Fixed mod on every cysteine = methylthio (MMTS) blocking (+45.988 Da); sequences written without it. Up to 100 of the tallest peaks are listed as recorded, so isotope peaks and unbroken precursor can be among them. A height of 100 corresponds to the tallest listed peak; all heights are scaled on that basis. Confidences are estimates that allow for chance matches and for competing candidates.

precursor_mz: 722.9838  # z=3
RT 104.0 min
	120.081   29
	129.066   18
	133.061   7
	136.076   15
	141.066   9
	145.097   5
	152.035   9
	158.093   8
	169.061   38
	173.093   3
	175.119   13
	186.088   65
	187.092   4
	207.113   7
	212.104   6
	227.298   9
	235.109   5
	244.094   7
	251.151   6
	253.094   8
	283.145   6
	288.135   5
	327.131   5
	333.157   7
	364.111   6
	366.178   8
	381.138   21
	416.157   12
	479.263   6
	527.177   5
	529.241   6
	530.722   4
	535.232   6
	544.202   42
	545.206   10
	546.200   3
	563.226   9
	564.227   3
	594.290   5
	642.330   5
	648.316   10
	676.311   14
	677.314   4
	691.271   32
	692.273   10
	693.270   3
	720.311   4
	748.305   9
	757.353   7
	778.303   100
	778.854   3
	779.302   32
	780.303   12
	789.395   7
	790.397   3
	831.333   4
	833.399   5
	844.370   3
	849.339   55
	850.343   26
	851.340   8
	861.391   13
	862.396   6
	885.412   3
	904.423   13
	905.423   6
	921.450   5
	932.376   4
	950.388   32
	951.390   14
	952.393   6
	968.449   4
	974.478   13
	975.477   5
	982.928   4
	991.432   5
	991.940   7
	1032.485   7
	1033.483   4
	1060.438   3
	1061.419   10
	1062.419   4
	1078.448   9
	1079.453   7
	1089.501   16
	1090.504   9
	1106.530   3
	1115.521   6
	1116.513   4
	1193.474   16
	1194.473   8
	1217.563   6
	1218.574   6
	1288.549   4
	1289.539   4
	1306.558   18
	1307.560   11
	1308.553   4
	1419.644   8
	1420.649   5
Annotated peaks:
175.119 → y1
381.138 → y3
544.202 → y4
691.271 → y5
778.303 → y6
849.339 → y7
950.388 → y8
1078.448 → y9
1193.474 → y10
1306.558 → y11
1419.644 → y12
778.854 → y13²⁺
991.432 → y16²⁺
186.088 → b2
333.157 → b3
748.305 → b6
861.391 → b7
974.478 → b8
1089.501 → b9
1217.563 → b10
364.111 → y3-NH3
527.177 → y4-NH3
831.333 → y7-H2O
932.376 → y8-H2O
1060.438 → y9-H2O
1061.419 → y9-NH3
530.722 → y9-H2O²⁺
1288.549 → y11-H2O
982.928 → y16-NH3²⁺
169.061 → b2-NH3
844.370 → b7-NH3
158.093 → a2
720.311 → a6
833.399 → a7
145.097 → TA-CO internal
173.093 → TA internal
207.113 → SF-CO internal
235.109 → SF internal
244.094 → DQ internal
251.151 → HL internal
253.094 → DH internal
366.178 → DHL internal
416.157 → YDH internal
479.263 → DHLL internal
529.241 → YDHL internal
563.226 → FYDH internal
120.081 → imm(F)
136.076 → imm(Y)
187.092 → b2+i
545.206 → y4+i
564.227 → FYDH internal+i
692.273 → y5+i
693.270 → y5+2i
779.302 → y6+i
780.303 → y6+2i
850.343 → y7+i
851.340 → y7+2i
862.396 → b7+i
951.390 → y8+i
952.393 → y8+2i
975.477 → b8+i
991.940 → y16²⁺+i
1062.419 → y9-NH3+i
1079.453 → y9+i
1090.504 → b9+i
1194.473 → y10+i
1218.574 → b10+i
1307.560 → y11+i
1308.553 → y11+2i
1420.649 → y12+i
Peptide call: GQFYDHLLDQTASFYGCR
Certainty: almost certain
Modifications: only the fixed ones
Chemical formula: C96H135N25O29S2
Mass error: -0.1 ppm
Matched intensity: 82%
Cleavages seen: 14 of 17
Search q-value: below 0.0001
Neutral mass: 2165.930 Da

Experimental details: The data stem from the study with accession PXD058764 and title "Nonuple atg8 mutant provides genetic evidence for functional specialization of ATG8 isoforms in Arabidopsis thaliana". The analysed material came from Arabidopsis thaliana. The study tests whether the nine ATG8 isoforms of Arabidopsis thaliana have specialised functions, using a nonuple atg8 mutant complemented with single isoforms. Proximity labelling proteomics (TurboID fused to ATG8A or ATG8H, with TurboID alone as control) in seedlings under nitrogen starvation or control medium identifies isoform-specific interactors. Experimental condition: strain: Col-0; material: seedlings, 7-day-old; extract: streptavidin pull-down of biotinylated proteins, on-bead trypsin digest. enzyme=trypsin. Peptides were fragmented with HCD and the spectra were recorded on Orbitrap Exploris 480.